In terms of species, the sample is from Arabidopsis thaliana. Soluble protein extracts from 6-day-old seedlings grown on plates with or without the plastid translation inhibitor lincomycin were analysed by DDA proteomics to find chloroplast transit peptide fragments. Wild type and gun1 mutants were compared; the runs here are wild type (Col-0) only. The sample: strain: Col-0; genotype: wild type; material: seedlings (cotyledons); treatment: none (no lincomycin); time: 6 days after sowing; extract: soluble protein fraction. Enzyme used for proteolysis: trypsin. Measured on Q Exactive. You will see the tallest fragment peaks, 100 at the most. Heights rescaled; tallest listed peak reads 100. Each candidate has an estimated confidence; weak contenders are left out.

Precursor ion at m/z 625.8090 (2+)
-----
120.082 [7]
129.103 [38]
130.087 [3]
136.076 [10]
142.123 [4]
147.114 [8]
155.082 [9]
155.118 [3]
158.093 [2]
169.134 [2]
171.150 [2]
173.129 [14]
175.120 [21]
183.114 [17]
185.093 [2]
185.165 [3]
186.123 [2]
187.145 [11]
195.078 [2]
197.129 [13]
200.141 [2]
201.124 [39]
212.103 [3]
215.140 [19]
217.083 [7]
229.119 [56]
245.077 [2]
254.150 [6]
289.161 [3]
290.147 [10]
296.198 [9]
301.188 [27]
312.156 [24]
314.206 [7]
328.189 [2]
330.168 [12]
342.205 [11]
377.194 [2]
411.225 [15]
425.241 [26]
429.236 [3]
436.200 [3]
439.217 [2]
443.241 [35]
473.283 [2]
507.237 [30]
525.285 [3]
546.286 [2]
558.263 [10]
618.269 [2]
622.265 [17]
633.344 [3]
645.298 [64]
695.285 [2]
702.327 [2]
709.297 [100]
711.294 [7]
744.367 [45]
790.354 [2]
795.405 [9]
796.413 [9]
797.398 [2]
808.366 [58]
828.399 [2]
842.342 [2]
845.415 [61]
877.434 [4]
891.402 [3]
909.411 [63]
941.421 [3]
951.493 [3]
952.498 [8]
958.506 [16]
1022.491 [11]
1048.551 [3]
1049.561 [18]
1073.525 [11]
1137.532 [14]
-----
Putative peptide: IDITVSDAM[Oxidation]NR
Est. probability: 99%
Modifications: oxidation on M9
Formula: C50H87N15O20S
Precursor mass error: +4.9 ppm
Cleavages seen: 10 of 10
Precursor neutral mass: 1249.603 Da
Order taken from the database: none
Ion assignments: 158.09 y(1)-NH3, 175.12 y(1), 187.15 internal-IT-CO, 197.13 internal-IT-H2O, 201.12 a(2), 215.14 internal-IT, 229.12 b(2), 289.16 y(2), 312.16 internal-DIT-H2O, 314.21 a(3), 330.17 internal-DIT, 342.21 b(3), 425.24 b(4)-H2O, 429.24 internal-DITV, 436.20 y(3), 443.24 y(4)-CH4SO, 507.24 y(4), 558.26 y(5)-CH4SO, 622.27 y(5), 645.30 y(6)-CH4SO, 709.30 y(6), 744.37 y(7)-CH4SO, 790.35 y(7)-H2O, 797.40 b(8)-H2O, 808.37 y(7), 845.42 y(8)-CH4SO, 891.40 y(8)-H2O, 909.41 y(8), 958.51 y(9)-CH4SO, 1022.49 y(9), 1073.53 y(10)-CH4SO, 1137.53 y(10)